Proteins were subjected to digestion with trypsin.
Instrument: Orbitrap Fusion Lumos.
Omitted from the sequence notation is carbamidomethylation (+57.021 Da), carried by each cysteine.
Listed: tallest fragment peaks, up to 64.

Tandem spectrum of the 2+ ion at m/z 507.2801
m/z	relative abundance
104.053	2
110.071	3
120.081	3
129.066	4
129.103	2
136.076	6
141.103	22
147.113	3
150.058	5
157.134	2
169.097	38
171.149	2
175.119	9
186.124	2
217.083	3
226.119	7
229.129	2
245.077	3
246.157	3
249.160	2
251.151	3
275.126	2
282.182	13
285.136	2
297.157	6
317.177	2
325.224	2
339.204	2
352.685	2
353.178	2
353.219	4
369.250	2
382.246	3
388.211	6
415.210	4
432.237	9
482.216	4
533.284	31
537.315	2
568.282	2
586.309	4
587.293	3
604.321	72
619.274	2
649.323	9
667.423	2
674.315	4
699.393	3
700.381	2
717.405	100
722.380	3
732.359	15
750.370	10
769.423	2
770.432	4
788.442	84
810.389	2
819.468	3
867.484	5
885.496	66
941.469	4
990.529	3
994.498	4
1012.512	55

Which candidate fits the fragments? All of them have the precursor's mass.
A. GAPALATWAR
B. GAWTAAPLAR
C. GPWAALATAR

Choice A, GAPALATWAR. Tally of matched b and y ions: 11 for A, 4 for B and 2 for C.

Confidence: confident, 99%
Identified fragments: 129.066 [b2], 141.103 [internal AP-CO], 169.097 [internal AP], 175.119 [y1], 226.119 [b3], 229.129 [y2-NH3], 246.157 [y2], 282.182 [internal PAL], 297.157 [b4], 353.219 [internal APAL], 415.210 [y3-NH3], 432.237 [y3], 533.284 [y4], 586.309 [y5-H2O], 587.293 [y5-NH3], 604.321 [y5], 699.393 [y6-H2O], 700.381 [y6-NH3], 717.405 [y6], 770.432 [y7-H2O], 788.442 [y7], 867.484 [y8-H2O], 885.496 [y8]